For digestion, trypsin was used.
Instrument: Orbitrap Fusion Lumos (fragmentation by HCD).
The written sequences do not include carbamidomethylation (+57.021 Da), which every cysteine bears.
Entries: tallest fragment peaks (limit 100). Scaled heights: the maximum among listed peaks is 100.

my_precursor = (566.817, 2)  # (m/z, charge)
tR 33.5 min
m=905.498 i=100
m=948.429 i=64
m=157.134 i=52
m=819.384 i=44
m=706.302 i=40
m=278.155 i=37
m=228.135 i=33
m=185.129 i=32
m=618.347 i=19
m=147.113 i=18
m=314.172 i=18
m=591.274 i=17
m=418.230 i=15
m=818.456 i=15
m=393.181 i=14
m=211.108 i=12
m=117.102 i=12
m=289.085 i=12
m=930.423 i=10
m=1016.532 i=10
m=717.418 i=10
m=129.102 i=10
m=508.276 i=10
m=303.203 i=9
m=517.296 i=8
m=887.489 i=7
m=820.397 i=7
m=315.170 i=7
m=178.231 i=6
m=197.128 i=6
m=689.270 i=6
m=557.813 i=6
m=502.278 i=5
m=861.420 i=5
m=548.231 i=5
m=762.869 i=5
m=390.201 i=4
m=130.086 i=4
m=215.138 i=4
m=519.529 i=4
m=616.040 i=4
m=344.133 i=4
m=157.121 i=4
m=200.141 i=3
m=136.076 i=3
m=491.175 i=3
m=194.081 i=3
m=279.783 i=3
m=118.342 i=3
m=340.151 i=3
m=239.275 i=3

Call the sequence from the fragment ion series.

Precursor record: m/z 566.817 | charge 2+ | neutral mass 1131.619 Da.

The y ladder begins at 19.018 (water plus a proton) and is read from the C-terminus:
y1 147.113: +128.095 = K
y 303.203: +156.090 = maybe R, or G + V; order not shown
y 418.230: +115.027 = a gap consistent with D
y 517.296: +99.066 = V
y 618.347: +101.051 = T
y 717.418: +99.071 = V
y 818.456: +101.038 = T
y 905.498: +87.042 = S
Gap from the last y ion to MH+: 227.13 = maybe A + R, or L/I + N, or Q + V; order not shown

Take a proton (1.007) as the start and read the b series from the N-terminus:
b2 228.135: +227.128 = maybe A + R, or L/I + N, or Q + V; order not shown
b3 315.170: +87.035 = S

That gives <gap 227.128>STVTV<gap 115.027><gap 156.090>K; these steps do not settle the rest.

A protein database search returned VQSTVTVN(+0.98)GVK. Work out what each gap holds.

VQ accounts for the 227.128 gap (calc. 227.127).
N(+0.98) accounts for the 115.027 gap (calc. 115.027).
GV accounts for the 156.090 gap (calc. 156.090).
Peptide mass: 1131.614 Da (calculated).

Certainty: 0.99
Peak annotations: y1-H2O 129.102 | y1-NH3 130.086 | y1 147.113 | a2 200.141 | b2-NH3 211.108 | b2 228.135 | y3 303.203 | b3 315.170 | y4 418.230 | y10-H2O++ 508.276 | y5 517.296 | parent-H2O++ 557.813 | y6 618.347 | y7 717.418 | y8 818.456 | y9-H2O 887.489 | y9 905.498 | y10-NH3 1016.532